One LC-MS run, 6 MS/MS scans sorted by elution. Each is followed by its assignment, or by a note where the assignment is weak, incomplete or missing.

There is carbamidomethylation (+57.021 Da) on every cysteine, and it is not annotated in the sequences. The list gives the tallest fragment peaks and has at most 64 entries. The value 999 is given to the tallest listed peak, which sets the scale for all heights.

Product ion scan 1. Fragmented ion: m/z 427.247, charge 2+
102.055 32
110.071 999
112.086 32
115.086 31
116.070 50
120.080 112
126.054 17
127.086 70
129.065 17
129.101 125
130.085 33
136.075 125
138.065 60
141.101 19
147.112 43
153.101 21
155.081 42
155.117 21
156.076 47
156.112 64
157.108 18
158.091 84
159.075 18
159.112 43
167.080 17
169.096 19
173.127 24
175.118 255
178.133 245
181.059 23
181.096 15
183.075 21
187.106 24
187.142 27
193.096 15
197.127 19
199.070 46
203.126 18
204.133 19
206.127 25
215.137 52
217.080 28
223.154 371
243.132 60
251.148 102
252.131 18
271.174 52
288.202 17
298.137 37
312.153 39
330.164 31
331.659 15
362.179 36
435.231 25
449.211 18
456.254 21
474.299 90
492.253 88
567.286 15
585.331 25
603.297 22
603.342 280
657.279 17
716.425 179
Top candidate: HIESVLR
Est. probability: 0.90
Fragment ions: {"Imm-E": 102.06, "Imm-H": 110.07, "Imm-R-17": 112.09, "y1-18": 157.11, "y1-17": 158.09, "internal SV-28": 159.11, "internal SV-18": 169.10, "y1": 175.12, "internal SV": 187.11, "internal ES-18": 199.07, "internal IE-28": 215.14, "internal ES": 217.08, "a2": 223.15, "internal IE": 243.13, "b2": 251.15, "y2-17": 271.17, "y2": 288.20, "internal IES-18": 312.15, "internal IES": 330.16, "b3-18": 362.18, "b4-18": 449.21, "y4": 474.30, "y5-18": 585.33, "y5": 603.34, "y6": 716.43}

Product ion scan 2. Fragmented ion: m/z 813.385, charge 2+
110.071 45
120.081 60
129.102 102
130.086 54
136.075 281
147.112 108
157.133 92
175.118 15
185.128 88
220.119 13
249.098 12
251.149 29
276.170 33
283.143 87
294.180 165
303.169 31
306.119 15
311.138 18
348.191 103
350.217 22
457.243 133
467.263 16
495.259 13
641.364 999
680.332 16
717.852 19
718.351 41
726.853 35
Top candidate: none found

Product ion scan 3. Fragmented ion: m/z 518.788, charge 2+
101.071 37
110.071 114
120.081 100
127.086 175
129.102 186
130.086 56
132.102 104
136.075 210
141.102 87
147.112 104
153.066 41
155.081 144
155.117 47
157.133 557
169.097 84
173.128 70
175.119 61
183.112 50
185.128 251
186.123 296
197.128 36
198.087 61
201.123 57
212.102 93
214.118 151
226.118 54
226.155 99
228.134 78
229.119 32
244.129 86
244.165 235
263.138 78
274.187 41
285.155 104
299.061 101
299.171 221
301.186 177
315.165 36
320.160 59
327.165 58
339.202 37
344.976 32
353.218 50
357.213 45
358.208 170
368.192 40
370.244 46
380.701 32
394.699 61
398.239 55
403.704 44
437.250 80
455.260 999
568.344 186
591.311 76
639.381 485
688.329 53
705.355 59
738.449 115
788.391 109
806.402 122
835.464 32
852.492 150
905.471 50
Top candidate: no confident match
Some peaks fit a peptide that may have been co-isolated: ALNVAIPGGPK [z=2] - y1 147.11, b2 185.13, y2 244.17, b3 299.17, y3 301.19, y4 358.21, b4 398.24, y5 455.26, y6 568.34, y7 639.38, y8 738.45, y9 852.49

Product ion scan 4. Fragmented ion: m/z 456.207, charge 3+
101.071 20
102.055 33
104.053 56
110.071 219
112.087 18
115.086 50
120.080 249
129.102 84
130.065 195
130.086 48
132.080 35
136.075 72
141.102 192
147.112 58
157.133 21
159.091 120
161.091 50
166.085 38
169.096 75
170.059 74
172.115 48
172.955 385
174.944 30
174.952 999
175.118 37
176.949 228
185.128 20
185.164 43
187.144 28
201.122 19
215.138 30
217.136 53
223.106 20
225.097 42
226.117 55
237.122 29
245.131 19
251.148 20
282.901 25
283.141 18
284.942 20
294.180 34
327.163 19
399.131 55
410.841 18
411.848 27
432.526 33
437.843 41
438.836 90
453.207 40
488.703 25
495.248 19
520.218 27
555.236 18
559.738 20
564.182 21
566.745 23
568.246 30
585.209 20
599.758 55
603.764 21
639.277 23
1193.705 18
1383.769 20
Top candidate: unassigned

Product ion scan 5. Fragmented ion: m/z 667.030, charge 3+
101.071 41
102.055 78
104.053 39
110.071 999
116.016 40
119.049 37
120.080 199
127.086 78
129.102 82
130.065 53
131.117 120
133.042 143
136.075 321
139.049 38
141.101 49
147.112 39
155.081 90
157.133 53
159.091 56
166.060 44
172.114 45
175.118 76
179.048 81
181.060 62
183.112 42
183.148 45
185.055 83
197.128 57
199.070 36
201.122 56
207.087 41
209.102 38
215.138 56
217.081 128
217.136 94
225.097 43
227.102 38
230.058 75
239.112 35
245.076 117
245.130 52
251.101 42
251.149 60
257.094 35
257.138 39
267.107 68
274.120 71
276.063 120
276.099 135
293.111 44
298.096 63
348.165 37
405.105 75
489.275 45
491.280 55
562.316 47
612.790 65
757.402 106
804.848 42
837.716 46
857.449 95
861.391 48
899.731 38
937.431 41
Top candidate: none found

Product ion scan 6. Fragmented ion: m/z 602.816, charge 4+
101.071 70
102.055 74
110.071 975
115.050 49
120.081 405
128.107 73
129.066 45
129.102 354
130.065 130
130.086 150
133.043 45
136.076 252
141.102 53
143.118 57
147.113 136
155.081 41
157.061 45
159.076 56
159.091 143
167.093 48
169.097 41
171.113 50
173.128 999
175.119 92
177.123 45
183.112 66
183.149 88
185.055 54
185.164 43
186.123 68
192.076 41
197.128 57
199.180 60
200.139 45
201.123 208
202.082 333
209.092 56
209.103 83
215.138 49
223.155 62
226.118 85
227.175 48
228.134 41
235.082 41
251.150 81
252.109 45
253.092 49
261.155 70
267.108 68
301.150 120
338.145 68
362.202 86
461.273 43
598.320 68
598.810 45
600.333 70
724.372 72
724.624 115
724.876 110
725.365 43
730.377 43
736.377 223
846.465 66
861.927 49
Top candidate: none found

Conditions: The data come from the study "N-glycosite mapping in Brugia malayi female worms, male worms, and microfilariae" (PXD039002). Organism(s): Brugia malayi. Sample conditions: material: microfilariae; time: microfilariae; treatment: PNGase F deglycosylation in 18O water; extract: total tryptic peptides (no enrichment). The enzyme used for digestion was trypsin. These are HCD spectra acquired on Q Exactive.